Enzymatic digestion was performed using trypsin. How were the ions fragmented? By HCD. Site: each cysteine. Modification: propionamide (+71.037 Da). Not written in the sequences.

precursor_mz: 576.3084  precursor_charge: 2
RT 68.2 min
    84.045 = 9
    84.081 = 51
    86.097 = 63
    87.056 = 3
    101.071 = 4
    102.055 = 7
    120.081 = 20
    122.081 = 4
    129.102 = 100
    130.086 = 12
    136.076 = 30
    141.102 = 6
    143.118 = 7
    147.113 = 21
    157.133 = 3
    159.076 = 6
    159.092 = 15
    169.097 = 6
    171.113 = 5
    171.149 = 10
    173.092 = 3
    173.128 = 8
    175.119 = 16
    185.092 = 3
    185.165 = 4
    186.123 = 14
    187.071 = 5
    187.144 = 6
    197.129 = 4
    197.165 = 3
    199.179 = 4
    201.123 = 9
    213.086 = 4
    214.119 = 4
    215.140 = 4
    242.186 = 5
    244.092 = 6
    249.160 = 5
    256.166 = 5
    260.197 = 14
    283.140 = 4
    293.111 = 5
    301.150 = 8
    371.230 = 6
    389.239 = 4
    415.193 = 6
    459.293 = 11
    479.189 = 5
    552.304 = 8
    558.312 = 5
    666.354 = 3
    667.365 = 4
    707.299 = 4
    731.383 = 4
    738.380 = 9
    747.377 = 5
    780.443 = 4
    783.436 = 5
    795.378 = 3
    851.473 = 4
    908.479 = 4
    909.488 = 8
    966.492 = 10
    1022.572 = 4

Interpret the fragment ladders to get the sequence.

Precursor record: m/z 576.3084 | charge 2+ | neutral mass 1150.602 Da.

The y series goes from the C-terminus, and its starting value is water plus a proton (19.018):
y1 147.113: +128.095 = K
y2 260.197: +113.084 = L/I
y3 389.239: +129.042 = E
y4 552.304: +163.065 = Y
y5 738.380: +186.076 = W
y6 851.473: +113.093 = L/I
y7 966.492: +115.019 = D
Remaining mass between the last y ion and MH+: 185.12 = possibly G + K

Reading the b ions from the N-terminus, with a proton (1.007) as the start:
b2 186.123: +185.116 = possibly G + K
b3 301.150: +115.027 = D

So far the sequence reads [185.116 Da]DLWYELK, with masses in place of the unread parts. Any L could be I.

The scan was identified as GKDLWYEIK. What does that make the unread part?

GK accounts for the 185.116 gap (calc. 185.116).
The whole peptide comes to 1150.602 Da, against 1150.602 measured.

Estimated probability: 99%
Fragment ions: [(147.113, "y1"), (260.197, "y2"), (389.239, "y3"), (552.304, "y4"), (738.380, "y5"), (851.473, "y6"), (966.492, "y7"), (186.123, "b2"), (301.150, "b3"), (129.102, "y1-H2O"), (130.086, "y1-NH3"), (242.186, "y2-H2O"), (371.230, "y3-H2O"), (169.097, "b2-NH3"), (283.140, "b3-H2O"), (479.189, "int. WYE"), (84.045, "imm. E-H2O"), (84.081, "imm. K-NH3"), (86.097, "imm. L/I"), (102.055, "imm. E"), (136.076, "imm. Y"), (159.092, "imm. W")]